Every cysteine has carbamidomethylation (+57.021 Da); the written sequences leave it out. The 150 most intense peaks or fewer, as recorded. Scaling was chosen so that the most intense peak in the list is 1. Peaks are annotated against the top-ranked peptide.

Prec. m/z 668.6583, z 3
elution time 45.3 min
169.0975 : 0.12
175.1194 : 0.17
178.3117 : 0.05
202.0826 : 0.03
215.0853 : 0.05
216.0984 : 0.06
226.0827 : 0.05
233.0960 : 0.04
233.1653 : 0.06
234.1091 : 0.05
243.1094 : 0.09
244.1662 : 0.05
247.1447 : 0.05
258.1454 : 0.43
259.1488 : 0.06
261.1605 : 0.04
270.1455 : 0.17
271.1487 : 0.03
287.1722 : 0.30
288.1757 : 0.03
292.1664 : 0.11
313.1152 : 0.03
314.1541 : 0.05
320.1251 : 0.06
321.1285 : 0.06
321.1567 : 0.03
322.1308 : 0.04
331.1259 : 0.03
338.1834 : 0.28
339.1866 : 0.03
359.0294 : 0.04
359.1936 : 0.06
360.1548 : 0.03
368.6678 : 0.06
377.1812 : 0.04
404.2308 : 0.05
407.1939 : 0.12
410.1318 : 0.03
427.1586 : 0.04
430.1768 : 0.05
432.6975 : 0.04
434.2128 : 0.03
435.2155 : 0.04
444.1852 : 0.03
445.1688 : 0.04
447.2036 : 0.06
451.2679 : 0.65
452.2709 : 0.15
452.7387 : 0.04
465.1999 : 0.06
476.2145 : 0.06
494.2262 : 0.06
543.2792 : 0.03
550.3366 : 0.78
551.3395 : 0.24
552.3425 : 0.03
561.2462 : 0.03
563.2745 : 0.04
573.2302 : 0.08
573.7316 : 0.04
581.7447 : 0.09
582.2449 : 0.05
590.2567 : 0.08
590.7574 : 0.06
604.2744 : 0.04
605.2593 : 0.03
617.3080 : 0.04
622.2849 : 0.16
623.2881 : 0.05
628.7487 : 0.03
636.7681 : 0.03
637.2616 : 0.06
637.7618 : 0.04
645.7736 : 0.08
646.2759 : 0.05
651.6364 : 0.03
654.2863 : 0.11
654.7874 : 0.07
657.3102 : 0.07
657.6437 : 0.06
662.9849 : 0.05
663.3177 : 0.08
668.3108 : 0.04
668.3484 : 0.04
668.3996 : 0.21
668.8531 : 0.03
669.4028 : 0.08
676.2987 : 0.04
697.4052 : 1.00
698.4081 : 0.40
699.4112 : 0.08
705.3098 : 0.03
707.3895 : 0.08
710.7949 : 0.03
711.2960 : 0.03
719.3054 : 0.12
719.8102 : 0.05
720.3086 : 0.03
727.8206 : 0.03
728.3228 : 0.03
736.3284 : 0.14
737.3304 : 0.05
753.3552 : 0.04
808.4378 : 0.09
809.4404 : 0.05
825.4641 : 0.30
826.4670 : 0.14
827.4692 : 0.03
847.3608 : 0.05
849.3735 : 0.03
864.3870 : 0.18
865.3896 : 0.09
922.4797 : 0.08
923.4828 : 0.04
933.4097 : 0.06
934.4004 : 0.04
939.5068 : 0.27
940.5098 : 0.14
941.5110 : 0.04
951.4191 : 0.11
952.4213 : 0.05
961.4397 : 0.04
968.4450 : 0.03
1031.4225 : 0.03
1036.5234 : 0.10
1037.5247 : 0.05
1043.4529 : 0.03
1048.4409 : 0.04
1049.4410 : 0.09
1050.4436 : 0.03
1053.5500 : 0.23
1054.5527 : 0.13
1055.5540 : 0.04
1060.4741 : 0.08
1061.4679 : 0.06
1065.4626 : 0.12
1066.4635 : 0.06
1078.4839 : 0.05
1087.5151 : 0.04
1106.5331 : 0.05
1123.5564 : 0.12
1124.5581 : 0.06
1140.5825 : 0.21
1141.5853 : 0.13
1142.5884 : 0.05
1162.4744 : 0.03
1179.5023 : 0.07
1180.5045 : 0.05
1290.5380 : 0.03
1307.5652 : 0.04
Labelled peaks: 175.1194: y1, 202.0826: internal SN, 216.0984: internal SQ, 243.1094: internal QN, 247.1447: internal FV, 292.1664: b2, 313.1152: internal N(deam)SQ-H2O, 321.1567: y2-NH3, 331.1259: internal N(deam)SQ, 338.1834: y2, 339.1866: y2 isotope, 360.1548: b6-NH3++, 368.6678: b6++, 407.1939: b3, 432.6975: b7++, 444.1852: internal NQSN, 445.1688: internal N(deam)SQN, 451.2679: y3, 452.2709: y3 isotope, 476.2145: b8++, 494.2262: b4, 550.3366: y4, 551.3395: y4 isotope, 552.3425: y4 2nd isotope, 581.7447: b10-NH3++, 582.2449: b10-NH3++ isotope, 590.2567: b10++, 590.7574: b10++ isotope, 604.2744: b5-H2O, 605.2593: b5-NH3, 622.2849: b5, 623.2881: b5 isotope, 645.7736: b11-NH3++, 646.2759: b11-NH3++ isotope, 654.2863: b11++, 654.7874: b11++ isotope, 662.9849: prec-NH3+++, 663.3177: prec-NH3+++ isotope, 697.4052: y5, 698.4081: y5 isotope, 699.4112: y5 2nd isotope, 719.3054: b6-NH3, 720.3086: b6-NH3 isotope, 727.8206: b12++, 728.3228: b12++ isotope, 736.3284: b6, 737.3304: b6 isotope, 808.4378: y6-NH3, 809.4404: y6-NH3 isotope, 825.4641: y6, 826.4670: y6 isotope, 827.4692: y6 2nd isotope, 847.3608: b7-NH3, 864.3870: b7, 865.3896: b7 isotope, 922.4797: y7-NH3, 923.4828: y7-NH3 isotope, 933.4097: b8-H2O, 934.4004: b8-NH3, 939.5068: y7, 940.5098: y7 isotope, 941.5110: y7 2nd isotope, 951.4191: b8, 952.4213: b8 isotope, 1036.5234: y8-NH3, 1037.5247: y8-NH3 isotope, 1048.4409: b9-NH3, 1053.5500: y8, 1054.5527: y8 isotope, 1055.5540: y8 2nd isotope, 1065.4626: b9, 1066.4635: b9 isotope, 1123.5564: y9-NH3, 1124.5581: y9-NH3 isotope, 1140.5825: y9, 1141.5853: y9 isotope, 1142.5884: y9 2nd isotope, 1162.4744: b10-NH3, 1179.5023: b10, 1180.5045: b10 isotope, 1290.5380: b11-NH3, 1307.5652: b11
Candidate: KYN(deam)SQNQSNNQFVLYR
Match probability: 99%
Alternative assignments: nothing close
Modified residues: deamidation on N3
Formula: C87H130N26O29
Monoisotopic mass: 2002.9497 Da
Error: +1.7 ppm
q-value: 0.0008
Protein: Kininogen-1 (KNG1, P01042)
Residues: 43-58
Organism: Homo sapiens

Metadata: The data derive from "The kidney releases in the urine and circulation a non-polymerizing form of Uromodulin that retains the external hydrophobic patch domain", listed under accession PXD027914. Sample organism: Homo sapiens. Proteins were proteolysed with trypsin. Fragmentation by HCD.